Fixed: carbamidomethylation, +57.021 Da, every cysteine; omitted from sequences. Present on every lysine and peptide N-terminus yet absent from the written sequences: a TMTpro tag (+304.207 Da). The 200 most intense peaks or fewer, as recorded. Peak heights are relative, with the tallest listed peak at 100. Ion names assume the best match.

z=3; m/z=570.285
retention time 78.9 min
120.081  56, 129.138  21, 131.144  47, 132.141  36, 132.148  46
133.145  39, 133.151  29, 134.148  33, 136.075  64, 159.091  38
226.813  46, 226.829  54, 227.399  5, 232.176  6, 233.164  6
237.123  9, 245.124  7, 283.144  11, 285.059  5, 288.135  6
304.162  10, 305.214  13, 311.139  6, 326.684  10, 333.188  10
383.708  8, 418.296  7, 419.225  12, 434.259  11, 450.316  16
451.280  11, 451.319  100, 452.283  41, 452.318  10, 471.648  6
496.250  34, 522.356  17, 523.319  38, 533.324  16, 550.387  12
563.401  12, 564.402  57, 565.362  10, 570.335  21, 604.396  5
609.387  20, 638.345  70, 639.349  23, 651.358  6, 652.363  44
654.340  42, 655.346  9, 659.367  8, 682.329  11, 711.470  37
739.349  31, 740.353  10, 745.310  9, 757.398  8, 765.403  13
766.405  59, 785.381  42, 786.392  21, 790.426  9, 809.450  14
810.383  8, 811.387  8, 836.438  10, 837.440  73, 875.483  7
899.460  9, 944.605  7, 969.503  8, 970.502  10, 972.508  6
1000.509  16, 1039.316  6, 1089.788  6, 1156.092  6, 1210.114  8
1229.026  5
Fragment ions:
imm F 120.081
reporter 129.138
reporter 131.144
reporter 132.141
reporter 132.148
reporter 133.145
reporter 133.151
reporter 134.148
imm Y 136.075
imm W 159.091
y2-NH3 245.124
whole tag 305.214
y3 333.188
b1 452.283
y4 496.250
b2 523.319
b3 638.345
b3 M+1 639.349
y5 682.329
y6 739.349
y6 M+1 740.353
y7 810.383
y7 M+1 811.387
b5 899.460
b6 970.502
Best candidate: FADFNAGWYASR, probability 0.99
Molecular formula: C74[13C]7H110N18[15N]2O21; Explained intensity: 42%; Bond coverage: 8 of 11
Probably mixed in: FAENAYFIK (3+), giving y1 451.319, y2 564.402, b3 652.363, y3 711.470, b4 766.405, b5 837.440, b6 1000.509

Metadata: The protease here was trypsin. Spectrometer: Orbitrap Fusion Lumos.